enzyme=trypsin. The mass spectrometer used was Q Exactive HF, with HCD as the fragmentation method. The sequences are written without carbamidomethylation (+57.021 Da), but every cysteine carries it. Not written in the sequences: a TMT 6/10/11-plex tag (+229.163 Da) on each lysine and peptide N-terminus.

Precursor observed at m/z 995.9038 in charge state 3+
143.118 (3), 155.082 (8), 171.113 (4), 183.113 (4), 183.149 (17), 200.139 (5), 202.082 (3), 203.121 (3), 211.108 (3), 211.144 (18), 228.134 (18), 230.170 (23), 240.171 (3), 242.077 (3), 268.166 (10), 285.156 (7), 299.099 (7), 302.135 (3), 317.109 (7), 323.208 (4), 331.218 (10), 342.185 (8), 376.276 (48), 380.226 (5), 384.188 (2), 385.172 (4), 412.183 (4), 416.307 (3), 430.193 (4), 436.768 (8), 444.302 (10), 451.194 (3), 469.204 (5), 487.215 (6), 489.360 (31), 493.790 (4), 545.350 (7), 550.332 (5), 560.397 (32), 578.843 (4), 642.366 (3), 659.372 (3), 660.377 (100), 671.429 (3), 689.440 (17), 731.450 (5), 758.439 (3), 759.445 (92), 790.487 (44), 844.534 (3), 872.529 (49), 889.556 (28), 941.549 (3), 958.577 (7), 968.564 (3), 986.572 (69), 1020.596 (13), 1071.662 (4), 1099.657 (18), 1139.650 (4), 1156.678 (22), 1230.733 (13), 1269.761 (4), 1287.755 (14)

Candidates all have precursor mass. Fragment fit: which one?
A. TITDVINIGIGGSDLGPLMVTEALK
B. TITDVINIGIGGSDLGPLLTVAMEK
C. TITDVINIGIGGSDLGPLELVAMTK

Choice A, TITDVINIGIGGSDLGPLMVTEALK. Count the b and y ions that match: 20 for A, 15 for B and 15 for C.

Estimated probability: 99%
Fragment matches: 143.118 [IG-CO internal] | 155.082 [GP internal] | 171.113 [IG internal] | 183.149 [PL-CO internal] | 200.139 [IN-CO internal] | 202.082 [GGS internal] | 211.144 [PL internal] | 228.134 [IN internal] | 230.170 [cleaved tag] | 268.166 [LGP internal] | 285.156 [NIG internal] | 302.135 [TEA internal] | 317.109 [GGSD internal] | 331.218 [b(1)] | 342.185 [PLM internal] | 376.276 [y(1)] | 416.307 [a(2)] | 436.768 [y(6)-NH3++] | 444.302 [b(2)] | 489.360 [y(2)] | 545.350 [b(3)] | 560.397 [y(3)] | 642.366 [b(4)-H2O] | 660.377 [b(4)] | 671.429 [y(4)-H2O] | 689.440 [y(4)] | 731.450 [a(5)] | 758.439 [y(12)++] | 759.445 [b(5)] | 790.487 [y(5)] | 844.534 [a(6)] | 872.529 [b(6)] | 889.556 [y(6)] | 958.577 [a(7)] | 968.564 [b(7)-H2O] | 986.572 [b(7)] | 1020.596 [y(7)] | 1071.662 [a(8)] | 1099.657 [b(8)] | 1139.650 [b(9)-NH3] | 1156.678 [b(9)] | 1230.733 [y(9)] | 1269.761 [b(10)] | 1287.755 [y(10)]